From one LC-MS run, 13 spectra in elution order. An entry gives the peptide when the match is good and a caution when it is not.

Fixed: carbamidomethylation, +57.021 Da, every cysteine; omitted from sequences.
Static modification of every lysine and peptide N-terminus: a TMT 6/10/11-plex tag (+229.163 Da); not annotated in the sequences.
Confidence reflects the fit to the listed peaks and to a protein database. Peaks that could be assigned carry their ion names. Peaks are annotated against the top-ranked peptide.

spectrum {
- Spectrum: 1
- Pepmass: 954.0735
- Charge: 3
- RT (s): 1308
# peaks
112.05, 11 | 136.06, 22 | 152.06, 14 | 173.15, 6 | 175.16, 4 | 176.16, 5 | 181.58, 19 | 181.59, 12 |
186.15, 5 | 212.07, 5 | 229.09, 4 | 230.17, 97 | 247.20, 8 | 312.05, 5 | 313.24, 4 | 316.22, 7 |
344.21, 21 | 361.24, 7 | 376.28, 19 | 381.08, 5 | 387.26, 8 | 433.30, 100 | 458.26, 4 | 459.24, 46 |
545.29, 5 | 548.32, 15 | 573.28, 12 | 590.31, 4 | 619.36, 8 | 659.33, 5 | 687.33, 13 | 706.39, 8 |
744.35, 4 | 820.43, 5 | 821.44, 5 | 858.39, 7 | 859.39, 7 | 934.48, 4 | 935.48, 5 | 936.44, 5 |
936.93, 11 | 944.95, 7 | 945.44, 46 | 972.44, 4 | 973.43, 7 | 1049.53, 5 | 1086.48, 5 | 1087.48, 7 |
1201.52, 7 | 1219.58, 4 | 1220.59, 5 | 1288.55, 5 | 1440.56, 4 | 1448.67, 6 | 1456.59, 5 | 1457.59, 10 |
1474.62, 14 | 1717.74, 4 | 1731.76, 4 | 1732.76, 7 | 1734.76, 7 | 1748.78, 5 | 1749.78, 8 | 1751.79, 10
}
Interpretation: none found
Several fragments fit a peptide of similar m/z: NDNNGNNNNSADGK [z=2] - y1 376.28, y2 433.30, b2 459.24, y3 548.32, b3 573.28, y4 619.36, b4 687.33, y5 706.39, b5 744.35, y6 820.43, b6 858.39, y7 934.48, b7 972.44, b8 1086.48, y10 1219.58

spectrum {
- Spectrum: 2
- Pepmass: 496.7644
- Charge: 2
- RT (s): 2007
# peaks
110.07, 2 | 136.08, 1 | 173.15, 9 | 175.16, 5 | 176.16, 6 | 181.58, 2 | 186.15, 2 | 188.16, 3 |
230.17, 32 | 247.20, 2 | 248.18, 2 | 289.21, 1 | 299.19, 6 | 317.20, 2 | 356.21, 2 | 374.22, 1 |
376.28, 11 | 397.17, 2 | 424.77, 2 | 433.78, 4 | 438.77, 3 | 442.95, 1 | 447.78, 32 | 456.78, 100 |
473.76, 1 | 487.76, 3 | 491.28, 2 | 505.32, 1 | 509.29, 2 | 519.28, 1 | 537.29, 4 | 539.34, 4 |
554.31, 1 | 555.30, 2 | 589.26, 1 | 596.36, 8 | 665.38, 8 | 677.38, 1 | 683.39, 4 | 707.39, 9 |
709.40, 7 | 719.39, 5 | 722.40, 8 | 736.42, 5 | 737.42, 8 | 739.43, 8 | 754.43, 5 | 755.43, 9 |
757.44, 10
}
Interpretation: unassigned

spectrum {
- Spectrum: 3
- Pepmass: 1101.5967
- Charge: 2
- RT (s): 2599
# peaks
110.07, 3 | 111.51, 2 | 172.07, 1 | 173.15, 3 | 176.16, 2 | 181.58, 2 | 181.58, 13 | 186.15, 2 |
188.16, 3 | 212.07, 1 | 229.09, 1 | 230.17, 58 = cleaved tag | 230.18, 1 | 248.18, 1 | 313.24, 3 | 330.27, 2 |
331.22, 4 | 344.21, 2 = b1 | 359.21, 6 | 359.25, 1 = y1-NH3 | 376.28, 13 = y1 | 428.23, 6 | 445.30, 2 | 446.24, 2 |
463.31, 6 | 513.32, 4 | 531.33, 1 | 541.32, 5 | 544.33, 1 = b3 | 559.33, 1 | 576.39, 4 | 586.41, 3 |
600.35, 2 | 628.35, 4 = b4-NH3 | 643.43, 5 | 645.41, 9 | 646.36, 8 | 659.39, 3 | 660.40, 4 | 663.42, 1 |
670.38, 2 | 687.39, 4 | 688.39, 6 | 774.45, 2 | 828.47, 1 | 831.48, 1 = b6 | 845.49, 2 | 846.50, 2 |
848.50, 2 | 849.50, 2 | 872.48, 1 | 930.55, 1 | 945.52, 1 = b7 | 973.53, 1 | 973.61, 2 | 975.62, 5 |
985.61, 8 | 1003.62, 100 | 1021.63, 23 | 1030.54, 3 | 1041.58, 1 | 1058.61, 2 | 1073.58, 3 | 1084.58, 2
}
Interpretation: NISTVSNDIKS(+79.97)EK
Reliability: very low, 25%

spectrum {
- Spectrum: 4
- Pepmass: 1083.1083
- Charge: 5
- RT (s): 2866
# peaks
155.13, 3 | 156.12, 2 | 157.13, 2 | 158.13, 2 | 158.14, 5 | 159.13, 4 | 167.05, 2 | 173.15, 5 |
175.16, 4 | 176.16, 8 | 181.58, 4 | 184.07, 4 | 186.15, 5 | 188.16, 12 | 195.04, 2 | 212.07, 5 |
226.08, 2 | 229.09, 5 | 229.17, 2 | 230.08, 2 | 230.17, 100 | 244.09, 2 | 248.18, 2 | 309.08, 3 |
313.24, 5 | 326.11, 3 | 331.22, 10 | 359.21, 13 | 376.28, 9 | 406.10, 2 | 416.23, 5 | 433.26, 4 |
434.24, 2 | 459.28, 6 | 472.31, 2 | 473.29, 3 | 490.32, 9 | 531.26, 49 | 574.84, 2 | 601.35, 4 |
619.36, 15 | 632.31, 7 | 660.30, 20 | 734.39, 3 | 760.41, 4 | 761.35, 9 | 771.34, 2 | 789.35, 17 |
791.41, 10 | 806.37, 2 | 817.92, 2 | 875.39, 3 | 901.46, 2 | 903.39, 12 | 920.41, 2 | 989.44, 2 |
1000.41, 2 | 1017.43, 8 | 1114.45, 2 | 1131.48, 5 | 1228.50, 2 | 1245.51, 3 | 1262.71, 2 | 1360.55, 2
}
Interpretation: unassigned

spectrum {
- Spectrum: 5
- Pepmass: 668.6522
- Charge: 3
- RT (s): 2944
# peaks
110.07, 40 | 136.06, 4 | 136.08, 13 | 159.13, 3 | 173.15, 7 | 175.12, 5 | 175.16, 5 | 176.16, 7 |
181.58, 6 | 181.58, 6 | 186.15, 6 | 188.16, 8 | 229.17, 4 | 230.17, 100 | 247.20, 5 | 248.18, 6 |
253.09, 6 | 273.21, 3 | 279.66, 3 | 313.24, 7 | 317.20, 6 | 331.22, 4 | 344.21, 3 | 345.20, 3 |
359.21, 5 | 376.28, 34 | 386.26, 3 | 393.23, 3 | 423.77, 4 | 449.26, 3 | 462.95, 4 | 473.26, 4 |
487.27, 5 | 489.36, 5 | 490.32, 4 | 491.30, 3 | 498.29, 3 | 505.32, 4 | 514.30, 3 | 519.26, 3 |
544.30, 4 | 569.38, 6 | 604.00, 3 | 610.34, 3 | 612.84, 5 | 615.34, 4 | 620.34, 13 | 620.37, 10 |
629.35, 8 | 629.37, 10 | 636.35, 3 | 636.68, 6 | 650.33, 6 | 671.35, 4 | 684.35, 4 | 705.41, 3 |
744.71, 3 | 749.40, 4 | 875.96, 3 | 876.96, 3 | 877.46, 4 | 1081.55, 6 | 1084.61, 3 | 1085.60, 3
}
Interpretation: none found

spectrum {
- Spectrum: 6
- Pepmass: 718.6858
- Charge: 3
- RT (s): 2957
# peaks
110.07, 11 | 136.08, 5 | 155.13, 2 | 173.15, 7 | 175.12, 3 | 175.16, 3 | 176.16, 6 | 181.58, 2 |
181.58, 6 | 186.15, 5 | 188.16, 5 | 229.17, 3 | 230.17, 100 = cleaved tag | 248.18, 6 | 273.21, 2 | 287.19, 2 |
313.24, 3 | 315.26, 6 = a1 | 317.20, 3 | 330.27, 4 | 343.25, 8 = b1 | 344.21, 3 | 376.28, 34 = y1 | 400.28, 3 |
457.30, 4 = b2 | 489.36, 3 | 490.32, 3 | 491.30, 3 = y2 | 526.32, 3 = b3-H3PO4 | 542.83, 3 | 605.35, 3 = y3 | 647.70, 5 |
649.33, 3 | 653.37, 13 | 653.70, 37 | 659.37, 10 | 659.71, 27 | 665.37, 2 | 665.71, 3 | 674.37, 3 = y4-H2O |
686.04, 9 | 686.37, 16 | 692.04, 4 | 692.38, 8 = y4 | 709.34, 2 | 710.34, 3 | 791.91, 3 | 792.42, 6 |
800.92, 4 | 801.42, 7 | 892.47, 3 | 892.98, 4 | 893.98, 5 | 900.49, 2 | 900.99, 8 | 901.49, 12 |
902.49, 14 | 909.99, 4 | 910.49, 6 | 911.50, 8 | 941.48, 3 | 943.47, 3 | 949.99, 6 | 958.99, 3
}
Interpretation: LNS(+79.97)NKS(+79.97)AESNDK
Reliability: low, 60%
Alternative assignments: LNS(+79.97)NKSAES(+79.97)NDK (very low, 20%); LNSNKS(+79.97)AES(+79.97)NDK (very low, 10%)

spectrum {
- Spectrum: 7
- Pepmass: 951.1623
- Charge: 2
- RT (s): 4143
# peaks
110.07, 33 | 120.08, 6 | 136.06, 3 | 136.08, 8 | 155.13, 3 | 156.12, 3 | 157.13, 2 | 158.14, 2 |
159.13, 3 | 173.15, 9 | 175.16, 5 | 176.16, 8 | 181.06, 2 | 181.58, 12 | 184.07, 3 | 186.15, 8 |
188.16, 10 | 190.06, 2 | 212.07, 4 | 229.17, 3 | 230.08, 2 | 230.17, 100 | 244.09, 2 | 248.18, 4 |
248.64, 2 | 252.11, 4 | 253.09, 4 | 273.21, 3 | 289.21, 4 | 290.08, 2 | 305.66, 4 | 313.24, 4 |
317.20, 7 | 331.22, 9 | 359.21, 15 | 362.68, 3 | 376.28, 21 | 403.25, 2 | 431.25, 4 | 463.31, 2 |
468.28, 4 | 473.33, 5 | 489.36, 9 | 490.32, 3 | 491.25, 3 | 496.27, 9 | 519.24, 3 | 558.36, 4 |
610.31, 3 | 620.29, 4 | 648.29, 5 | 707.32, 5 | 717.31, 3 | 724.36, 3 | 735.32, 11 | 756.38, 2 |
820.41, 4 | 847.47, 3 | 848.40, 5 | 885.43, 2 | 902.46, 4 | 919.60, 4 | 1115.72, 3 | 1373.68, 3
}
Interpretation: unassigned

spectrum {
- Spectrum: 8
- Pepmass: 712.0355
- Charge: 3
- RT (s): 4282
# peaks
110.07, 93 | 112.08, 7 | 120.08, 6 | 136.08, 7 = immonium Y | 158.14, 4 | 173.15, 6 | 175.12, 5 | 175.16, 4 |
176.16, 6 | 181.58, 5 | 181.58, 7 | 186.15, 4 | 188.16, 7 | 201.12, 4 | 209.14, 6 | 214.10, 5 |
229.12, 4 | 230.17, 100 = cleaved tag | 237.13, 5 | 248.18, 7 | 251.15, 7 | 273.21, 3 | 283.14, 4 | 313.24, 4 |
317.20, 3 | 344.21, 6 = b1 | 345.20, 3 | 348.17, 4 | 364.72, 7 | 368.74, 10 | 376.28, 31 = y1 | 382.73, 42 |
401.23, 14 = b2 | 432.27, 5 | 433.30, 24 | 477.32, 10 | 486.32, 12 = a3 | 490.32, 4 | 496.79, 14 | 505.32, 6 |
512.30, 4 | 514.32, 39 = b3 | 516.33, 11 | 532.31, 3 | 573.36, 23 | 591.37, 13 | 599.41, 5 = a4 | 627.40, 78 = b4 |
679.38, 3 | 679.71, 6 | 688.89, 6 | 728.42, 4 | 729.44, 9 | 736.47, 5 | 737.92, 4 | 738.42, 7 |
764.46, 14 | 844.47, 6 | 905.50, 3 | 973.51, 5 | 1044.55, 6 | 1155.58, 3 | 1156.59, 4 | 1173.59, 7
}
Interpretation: NGIIYRCNSCYQK
Reliability: moderate, 65%

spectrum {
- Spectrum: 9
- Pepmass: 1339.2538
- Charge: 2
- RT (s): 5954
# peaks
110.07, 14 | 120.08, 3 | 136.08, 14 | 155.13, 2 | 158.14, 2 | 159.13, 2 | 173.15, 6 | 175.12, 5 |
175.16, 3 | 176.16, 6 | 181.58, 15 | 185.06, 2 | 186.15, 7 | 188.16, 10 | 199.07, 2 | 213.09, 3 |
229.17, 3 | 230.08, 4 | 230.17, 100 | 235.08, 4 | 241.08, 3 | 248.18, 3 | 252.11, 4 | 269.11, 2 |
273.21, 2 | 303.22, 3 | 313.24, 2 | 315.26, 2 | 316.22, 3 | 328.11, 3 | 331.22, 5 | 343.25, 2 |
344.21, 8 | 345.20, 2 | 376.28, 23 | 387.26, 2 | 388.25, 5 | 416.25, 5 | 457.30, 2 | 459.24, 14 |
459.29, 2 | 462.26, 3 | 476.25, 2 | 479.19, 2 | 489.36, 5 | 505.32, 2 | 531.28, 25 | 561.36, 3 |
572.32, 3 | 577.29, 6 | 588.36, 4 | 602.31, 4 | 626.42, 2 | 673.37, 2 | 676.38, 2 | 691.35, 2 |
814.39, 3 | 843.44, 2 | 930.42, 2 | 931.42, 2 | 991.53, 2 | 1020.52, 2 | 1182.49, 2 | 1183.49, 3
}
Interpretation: no confident match

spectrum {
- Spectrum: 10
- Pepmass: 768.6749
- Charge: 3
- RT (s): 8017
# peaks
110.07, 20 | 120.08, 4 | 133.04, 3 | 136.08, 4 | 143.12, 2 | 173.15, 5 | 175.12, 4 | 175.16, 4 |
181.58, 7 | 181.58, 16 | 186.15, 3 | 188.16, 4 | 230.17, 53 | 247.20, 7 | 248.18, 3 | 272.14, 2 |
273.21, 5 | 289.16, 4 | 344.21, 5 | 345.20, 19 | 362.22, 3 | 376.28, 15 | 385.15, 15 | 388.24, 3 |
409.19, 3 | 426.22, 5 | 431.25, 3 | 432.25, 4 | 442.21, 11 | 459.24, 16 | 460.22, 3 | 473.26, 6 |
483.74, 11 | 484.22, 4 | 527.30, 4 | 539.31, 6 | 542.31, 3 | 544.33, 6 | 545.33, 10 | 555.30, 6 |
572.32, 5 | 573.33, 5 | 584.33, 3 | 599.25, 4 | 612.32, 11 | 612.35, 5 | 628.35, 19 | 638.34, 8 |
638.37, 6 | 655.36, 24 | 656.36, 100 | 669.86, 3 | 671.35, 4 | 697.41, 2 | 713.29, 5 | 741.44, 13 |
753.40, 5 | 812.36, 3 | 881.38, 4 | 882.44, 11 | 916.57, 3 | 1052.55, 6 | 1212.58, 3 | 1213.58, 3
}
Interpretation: unknown

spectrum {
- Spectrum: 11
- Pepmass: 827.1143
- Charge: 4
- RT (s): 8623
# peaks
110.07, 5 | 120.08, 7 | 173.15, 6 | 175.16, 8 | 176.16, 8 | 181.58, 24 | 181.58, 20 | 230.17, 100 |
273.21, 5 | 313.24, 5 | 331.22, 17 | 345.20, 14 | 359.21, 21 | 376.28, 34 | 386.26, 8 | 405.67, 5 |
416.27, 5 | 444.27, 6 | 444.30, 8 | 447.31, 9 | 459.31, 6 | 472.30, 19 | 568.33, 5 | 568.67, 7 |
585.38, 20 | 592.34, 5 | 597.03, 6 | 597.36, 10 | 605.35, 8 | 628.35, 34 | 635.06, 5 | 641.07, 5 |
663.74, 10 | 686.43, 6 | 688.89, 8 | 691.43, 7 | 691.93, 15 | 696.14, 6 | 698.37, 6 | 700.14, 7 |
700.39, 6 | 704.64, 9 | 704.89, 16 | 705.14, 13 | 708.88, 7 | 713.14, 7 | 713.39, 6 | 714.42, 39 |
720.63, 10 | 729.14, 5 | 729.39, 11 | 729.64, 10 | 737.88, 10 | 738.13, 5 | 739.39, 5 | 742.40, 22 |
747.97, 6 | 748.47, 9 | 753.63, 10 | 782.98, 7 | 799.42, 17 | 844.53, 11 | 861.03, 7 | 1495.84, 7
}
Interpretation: unknown

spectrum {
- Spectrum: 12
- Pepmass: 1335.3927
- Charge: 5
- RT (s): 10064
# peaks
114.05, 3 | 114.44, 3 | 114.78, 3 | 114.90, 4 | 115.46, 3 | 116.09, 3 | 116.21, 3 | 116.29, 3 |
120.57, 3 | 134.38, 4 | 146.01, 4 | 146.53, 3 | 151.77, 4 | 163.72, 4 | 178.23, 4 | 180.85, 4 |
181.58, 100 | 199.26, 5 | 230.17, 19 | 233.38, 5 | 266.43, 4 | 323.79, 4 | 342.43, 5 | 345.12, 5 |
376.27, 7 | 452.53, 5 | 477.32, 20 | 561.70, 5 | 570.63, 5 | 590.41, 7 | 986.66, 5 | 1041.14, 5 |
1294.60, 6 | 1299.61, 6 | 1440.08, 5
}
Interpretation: unassigned

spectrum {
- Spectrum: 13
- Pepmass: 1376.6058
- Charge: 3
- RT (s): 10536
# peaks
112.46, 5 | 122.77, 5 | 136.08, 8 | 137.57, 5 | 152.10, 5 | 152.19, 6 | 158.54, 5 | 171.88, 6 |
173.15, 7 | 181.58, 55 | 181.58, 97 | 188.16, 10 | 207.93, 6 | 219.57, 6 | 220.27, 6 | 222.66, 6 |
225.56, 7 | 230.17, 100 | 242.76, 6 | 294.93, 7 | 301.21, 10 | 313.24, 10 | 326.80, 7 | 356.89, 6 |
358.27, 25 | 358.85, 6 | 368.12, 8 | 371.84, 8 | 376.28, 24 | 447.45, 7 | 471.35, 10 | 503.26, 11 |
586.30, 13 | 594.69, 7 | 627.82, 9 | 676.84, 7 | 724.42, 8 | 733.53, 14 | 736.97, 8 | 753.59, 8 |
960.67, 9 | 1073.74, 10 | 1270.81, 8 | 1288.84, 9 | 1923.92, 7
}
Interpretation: not identified

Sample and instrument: The analysed material came from Plasmodium falciparum 3D7. The study examines the role of the calcium-dependent phosphatase PP7 in asexual blood-stage Plasmodium falciparum using a rapamycin-inducible DiCre gene disruption line. Schizonts from vehicle (DMSO) and rapamycin-treated PP7-HA:loxP parasites (five replicates each) were pooled into one TMT10plex set for phosphoproteomics, so each run mixes both conditions. Recorded for this sample: strain: 3D7 DiCre PP7-HA:loxP; material: schizonts (saponin-lysed parasite pellet); medium: RPMI 1640 with Albumax II in human erythrocytes; extract: SMOAC phosphopeptide enrichment, basic reversed-phase fractionation; tmt channels: vehicle (DMSO) vs rapamycin-induced PP7 disruption, 5 each; fraction: fraction 4. Proteolysis: trypsin. Instrument: Orbitrap Eclipse; fragmentation: HCD.